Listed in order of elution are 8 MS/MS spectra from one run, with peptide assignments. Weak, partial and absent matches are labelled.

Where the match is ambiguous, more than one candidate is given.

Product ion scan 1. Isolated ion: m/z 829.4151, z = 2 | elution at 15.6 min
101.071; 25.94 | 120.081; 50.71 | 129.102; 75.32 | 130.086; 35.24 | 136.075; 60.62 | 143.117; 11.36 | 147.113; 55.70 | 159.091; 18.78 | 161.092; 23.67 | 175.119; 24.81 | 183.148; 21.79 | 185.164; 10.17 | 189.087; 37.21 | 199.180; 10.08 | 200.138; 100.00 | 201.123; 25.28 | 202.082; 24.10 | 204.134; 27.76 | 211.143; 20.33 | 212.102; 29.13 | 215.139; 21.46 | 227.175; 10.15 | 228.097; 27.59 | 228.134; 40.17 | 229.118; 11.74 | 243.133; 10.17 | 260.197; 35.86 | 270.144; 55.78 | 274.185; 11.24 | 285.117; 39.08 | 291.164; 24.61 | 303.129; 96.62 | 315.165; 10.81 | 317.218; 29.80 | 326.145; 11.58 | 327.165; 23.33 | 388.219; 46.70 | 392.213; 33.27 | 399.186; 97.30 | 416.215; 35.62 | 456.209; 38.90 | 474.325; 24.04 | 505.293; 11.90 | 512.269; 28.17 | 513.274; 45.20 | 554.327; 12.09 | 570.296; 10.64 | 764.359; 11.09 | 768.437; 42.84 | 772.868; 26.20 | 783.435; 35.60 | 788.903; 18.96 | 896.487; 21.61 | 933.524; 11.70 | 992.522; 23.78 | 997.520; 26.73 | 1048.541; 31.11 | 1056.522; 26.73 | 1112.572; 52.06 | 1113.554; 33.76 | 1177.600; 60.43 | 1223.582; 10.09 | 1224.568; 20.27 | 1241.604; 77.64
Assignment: TSNIEDTQFM(ox)TLLK with an M+1 precursor (prob. 0.99)
Calculated mass: 1655.8076 Da
Bonds covered: 10 of 13
Peak labels: 101.071 [imm Q], 120.081 [imm F], 129.102 [y1-H2O], 130.086 [y1-NH3], 147.113 [y1], 161.092 [a2], 189.087 [b2], 260.197 [y2], 285.117 [b3-H2O], 303.129 [b3], 315.165 [int(SNI)], 388.219 [a4], 399.186 [b4-NH3], 416.215 [b4], 474.325 [y4], 768.437 [y6], 896.487 [y7], 997.520 [y8], 1112.572 [y9], 1223.582 [y10-H2O], 1224.568 [y10-NH3], 1241.604 [y10]

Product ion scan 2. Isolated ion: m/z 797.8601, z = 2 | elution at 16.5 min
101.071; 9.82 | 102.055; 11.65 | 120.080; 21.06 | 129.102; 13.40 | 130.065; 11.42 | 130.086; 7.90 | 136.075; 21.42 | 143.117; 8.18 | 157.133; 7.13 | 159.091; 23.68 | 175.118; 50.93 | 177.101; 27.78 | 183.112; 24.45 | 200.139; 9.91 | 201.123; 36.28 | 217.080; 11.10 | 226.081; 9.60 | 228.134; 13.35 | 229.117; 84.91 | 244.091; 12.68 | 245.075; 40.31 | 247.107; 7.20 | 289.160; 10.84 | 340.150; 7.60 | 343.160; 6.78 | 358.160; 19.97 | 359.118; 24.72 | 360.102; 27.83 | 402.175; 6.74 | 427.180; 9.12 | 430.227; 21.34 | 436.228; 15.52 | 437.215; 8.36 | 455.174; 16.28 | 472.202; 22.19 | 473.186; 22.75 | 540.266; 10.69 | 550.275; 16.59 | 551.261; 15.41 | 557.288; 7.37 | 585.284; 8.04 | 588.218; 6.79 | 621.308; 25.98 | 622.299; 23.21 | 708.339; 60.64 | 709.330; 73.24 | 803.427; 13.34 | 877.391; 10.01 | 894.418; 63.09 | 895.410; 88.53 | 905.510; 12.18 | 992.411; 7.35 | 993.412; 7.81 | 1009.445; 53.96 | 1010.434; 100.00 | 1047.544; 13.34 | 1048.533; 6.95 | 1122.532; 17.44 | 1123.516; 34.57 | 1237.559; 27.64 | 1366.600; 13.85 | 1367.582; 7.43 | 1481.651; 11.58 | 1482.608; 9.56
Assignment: IDENLDWSAN(deam)FNR (prob. 0.50); or IDENLDWSANFN(deam)R (prob. 0.20); or IDEN(deam)LDWSANFNR (prob. 0.10); or another sequence or form (prob. 0.20)
The fragments leave the site open.
Peak labels (top candidate): 102.055 [imm E], 120.080 [imm F], 159.091 [imm W], 175.118 [y1], 200.139 [int(NL-CO)], 201.123 [a2], 217.080 [int(DE-CO)], 226.081 [int(EN-H2O)], 228.134 [int(NL)], 229.117 [b2], 244.091 [int(EN)], 245.075 [int(DE)], 289.160 [y2], 340.150 [b3-H2O], 343.160 [int(NLD)], 358.160 [b3], 359.118 [int(DEN)], 436.228 [y3], 455.174 [b4-NH3], 472.202 [b4], 551.261 [y4], 585.284 [b5], 622.299 [y5], 709.330 [y6], 877.391 [y7-H2O], 895.410 [y7], 992.411 [y8-H2O], 993.412 [y8-NH3], 1010.434 [y8], 1123.516 [y9], 1237.559 [y10], 1366.600 [y11], 1481.651 [y12]

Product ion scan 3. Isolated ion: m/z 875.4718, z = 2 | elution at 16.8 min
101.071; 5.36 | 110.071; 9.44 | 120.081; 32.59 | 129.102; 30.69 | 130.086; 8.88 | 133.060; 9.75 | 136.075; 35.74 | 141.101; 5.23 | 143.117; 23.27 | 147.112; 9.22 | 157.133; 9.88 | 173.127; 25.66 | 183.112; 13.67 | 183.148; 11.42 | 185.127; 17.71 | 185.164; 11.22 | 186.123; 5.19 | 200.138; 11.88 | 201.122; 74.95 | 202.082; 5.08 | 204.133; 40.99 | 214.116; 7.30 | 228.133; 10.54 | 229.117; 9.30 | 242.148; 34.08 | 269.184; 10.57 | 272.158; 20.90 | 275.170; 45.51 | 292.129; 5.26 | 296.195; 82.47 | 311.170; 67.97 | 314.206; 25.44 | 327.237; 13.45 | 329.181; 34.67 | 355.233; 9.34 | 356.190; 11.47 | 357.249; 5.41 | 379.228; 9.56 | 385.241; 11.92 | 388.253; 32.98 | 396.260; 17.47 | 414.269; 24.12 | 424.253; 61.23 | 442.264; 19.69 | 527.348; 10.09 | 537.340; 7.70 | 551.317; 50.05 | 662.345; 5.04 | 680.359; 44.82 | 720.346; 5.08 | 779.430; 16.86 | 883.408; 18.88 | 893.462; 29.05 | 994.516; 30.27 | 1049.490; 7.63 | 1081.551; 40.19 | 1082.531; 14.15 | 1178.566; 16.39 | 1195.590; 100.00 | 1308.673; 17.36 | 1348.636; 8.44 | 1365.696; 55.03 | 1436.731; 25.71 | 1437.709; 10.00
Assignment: none found

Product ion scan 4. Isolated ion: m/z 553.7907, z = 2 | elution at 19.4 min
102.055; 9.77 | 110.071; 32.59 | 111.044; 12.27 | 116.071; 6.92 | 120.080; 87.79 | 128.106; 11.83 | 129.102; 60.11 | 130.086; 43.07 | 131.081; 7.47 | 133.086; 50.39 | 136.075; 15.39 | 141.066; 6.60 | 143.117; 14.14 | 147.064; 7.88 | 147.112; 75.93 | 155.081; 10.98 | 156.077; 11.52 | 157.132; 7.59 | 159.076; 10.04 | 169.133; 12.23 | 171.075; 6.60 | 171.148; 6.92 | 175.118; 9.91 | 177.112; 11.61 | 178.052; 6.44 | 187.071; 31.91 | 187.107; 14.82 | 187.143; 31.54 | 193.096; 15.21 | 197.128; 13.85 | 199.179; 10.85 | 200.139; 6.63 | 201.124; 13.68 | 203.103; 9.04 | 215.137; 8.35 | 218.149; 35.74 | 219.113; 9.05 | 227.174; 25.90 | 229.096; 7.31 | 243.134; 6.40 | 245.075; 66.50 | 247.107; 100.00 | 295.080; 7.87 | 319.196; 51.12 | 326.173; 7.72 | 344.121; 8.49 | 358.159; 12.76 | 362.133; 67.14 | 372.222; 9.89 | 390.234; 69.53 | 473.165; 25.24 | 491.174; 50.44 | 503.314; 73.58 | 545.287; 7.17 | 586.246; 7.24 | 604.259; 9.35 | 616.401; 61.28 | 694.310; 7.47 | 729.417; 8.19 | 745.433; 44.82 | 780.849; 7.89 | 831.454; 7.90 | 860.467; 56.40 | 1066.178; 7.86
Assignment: (fo)-FADELIATAK (prob. 0.90)
Calculated mass: 1105.5655 Da
Precursor error: +1.2 ppm
Bonds covered: 8 of 9
Peak labels: 102.055 [imm E], 120.080 [imm F], 129.102 [y1-H2O], 130.086 [y1-NH3], 147.112 [y1], 159.076 [int(AD-CO)], 187.071 [int(AD)], 199.179 [int(LI-CO)], 200.139 [y2-H2O], 201.124 [y2-NH3], 215.137 [int(EL-CO)], 218.149 [y2], 219.113 [a2], 227.174 [int(LI)], 229.096 [b2-H2O], 243.134 [int(EL)], 245.075 [int(DE)], 247.107 [b2], 319.196 [y3], 344.121 [b3-H2O], 358.159 [int(DEL)], 362.133 [b3], 372.222 [y4-H2O], 390.234 [y4], 473.165 [b4-H2O], 491.174 [b4], 503.314 [y5], 586.246 [b5-H2O], 604.259 [b5], 616.401 [y6], 860.467 [y8]

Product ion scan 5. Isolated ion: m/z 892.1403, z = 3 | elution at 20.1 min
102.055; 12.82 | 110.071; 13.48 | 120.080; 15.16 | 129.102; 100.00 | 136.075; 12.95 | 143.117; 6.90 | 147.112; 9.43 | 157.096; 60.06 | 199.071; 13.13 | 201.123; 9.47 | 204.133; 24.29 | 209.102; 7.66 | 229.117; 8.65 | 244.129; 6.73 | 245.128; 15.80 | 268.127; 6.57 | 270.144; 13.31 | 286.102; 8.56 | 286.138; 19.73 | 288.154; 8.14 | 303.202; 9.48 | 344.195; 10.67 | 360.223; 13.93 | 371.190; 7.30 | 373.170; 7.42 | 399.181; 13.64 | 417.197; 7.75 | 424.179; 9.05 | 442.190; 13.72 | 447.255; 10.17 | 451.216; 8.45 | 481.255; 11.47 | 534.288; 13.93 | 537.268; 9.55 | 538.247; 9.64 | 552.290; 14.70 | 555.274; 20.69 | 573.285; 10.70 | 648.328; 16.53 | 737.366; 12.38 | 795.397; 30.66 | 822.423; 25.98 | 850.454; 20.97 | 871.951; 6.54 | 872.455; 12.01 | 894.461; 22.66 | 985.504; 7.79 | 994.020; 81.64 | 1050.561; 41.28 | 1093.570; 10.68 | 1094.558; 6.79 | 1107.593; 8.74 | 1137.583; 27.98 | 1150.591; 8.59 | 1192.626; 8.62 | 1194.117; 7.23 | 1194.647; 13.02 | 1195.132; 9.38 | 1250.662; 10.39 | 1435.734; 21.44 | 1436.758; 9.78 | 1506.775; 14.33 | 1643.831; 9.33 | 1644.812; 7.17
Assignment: GVESSIIPFVHAGQISGVVFNSSGVGK with an M+2 precursor (prob. 0.99)
Calculated mass: 2671.3970 Da
Bonds covered: 21 of 26
Peak labels: 102.055 [imm E], 110.071 [imm H], 120.080 [imm F], 129.102 [a2], 147.112 [y1], 157.096 [b2], 201.123 [int(SI)], 204.133 [y2], 209.102 [int(HA)], 229.117 [int(VE)], 244.129 [int(SGV)], 245.128 [int(PF)], 268.127 [b3-H2O], 270.144 [int(SSI-H2O)], 286.138 [b3], 288.154 [int(SSI)], 303.202 [y3], 344.195 [int(PFV)], 360.223 [y4], 373.170 [b4], 417.197 [int(ESSI)], 442.190 [b5-H2O], 447.255 [y5], 481.255 [int(PFVH)], 534.288 [y6], 552.290 [int(PFVHA)], 555.274 [b6-H2O], 573.285 [b6], 648.328 [y7], 795.397 [y8], 822.423 [y17^2], 871.951 [y18^2], 872.455 [y18^2 iso1], 894.461 [y9], 985.504 [y20-NH3^2], 994.020 [y20^2], 1050.561 [y11], 1137.583 [y12], 1250.662 [y13], 1435.734 [y15], 1506.775 [y16], 1643.831 [y17]

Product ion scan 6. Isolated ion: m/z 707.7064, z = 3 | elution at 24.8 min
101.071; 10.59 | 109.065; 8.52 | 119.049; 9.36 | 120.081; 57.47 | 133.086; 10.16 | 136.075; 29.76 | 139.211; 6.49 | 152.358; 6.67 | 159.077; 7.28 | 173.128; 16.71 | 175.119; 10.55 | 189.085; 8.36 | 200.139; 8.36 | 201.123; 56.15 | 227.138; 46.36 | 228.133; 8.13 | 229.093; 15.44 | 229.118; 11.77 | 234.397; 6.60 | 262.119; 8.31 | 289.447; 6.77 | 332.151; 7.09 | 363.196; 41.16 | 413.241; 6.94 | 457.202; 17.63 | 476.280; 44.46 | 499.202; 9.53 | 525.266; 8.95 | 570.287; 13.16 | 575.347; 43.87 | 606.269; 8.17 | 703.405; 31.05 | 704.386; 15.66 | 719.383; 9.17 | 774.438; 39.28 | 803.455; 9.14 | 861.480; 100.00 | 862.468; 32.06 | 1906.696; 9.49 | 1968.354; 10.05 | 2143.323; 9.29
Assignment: DINNILSEFNVSAQVLSTR with an M+1 precursor (prob. 0.99)
Calculated mass: 2119.0909 Da
Bonds covered: 10 of 18
Peak labels: 101.071 [imm Q], 120.081 [imm F], 159.077 [int(SA)], 175.119 [y1], 189.085 [int(ST)], 200.139 [int(IN-CO)], 201.123 [a2], 228.133 [int(IN)], 229.093 [int(NN)], 229.118 [b2], 262.119 [int(FN)], 363.196 [y3], 457.202 [b4], 476.280 [y4], 570.287 [b5], 575.347 [y5], 703.405 [y6], 774.438 [y7], 861.480 [y8]

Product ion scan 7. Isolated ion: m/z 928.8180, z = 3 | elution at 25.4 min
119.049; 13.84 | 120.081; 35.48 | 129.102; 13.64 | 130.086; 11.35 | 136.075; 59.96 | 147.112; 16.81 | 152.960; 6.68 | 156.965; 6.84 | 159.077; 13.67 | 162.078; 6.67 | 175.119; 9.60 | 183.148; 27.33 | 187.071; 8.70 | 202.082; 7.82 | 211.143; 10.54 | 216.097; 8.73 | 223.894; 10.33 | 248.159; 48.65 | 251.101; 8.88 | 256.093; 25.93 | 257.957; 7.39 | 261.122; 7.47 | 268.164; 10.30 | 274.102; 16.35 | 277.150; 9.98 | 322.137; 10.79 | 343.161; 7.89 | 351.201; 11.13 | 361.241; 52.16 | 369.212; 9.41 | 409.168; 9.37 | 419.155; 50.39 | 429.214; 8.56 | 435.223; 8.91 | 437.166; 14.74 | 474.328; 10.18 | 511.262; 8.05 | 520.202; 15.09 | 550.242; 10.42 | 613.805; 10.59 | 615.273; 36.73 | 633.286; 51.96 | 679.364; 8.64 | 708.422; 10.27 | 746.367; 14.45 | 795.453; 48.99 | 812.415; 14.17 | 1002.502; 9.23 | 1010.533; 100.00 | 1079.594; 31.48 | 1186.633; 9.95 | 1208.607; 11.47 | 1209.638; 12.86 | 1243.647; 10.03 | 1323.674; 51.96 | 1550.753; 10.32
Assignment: DASYITIPLGTTGGLDEGNLSSFLLTK with an M+1 precursor (prob. 0.99)
Calculated mass: 2782.4277 Da
Bonds covered: 13 of 26
Peak labels: 120.081 [imm F], 129.102 [y1-H2O], 130.086 [y1-NH3], 136.075 [imm Y], 147.112 [y1], 159.077 [a2], 183.148 [int(IP-CO)], 187.071 [b2], 211.143 [int(IP)], 216.097 [int(TGG)], 248.159 [y2], 251.101 [int(SY)], 256.093 [b3-H2O], 268.164 [int(PLG)], 274.102 [b3], 322.137 [int(ASY)], 343.161 [int(GGLD)], 361.241 [y3], 369.212 [int(PLGT)], 409.168 [a4], 419.155 [b4-H2O], 435.223 [int(ASYI)], 437.166 [b4], 474.328 [y4], 550.242 [b5], 633.286 [b6-H2O], 708.422 [y6], 746.367 [b7-H2O], 795.453 [y7], 1010.533 [y20^2], 1079.594 [y10], 1323.674 [y12]

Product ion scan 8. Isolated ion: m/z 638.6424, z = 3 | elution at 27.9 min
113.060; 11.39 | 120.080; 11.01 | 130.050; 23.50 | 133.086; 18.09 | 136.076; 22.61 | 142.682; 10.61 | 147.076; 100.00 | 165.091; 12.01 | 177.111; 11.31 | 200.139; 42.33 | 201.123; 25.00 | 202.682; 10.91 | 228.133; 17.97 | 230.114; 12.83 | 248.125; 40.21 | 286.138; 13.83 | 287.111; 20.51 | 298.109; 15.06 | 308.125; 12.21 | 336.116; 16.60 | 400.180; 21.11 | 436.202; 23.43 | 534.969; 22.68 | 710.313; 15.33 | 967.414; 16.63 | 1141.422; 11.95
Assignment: NID(cam)YFADAILDAVTSTQ (prob. 0.30); or (cam)-NIDYFADAILDAVTSTQ (prob. 0.05); or another sequence or form (prob. 0.65)
The fragments leave the site open.
Peak labels (top candidate): 120.080 [imm F], 130.050 [y1-NH3], 136.076 [imm Y], 147.076 [y1], 200.139 [a2], 201.123 [int(VT)], 228.133 [b2], 230.114 [y2-H2O], 248.125 [y2], 286.138 [int(ID(cam))], 308.125 [int(D(cam)Y-CO)], 336.116 [int(D(cam)Y)], 400.180 [b3], 436.202 [y4], 710.313 [b5], 967.414 [b8]

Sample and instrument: The study covers Dictyostelium discoideum and Salmonella enterica subsp. enterica serovar Typhimurium str. 14028S. The sample: fraction: gel slice 6. The sample was digested using trypsin. Instrument and fragmentation method: Q Exactive, HCD.